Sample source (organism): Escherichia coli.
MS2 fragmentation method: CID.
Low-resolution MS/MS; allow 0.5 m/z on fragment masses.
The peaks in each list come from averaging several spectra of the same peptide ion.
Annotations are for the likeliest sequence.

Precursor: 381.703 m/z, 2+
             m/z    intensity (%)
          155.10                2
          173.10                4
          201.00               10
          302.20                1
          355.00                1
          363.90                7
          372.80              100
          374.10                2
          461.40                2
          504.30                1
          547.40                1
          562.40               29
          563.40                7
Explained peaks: 374.10 = y3 +INK | 461.40 = y4 +S | 562.40 = y5 +T | 201.00 = b2 +AE | 302.20 = b3 +T | 173.10 = a2 | 372.80 = precursor-H2O++ | 563.40 = y5 isotope
Assignment: AETSINK
Estimated probability: 0.95
Modifications: none; Calculated monoisotopic mass: 761.3919 Da; Matched intensity: 93%; Stretches of unproven order: A1-E2, I5-K7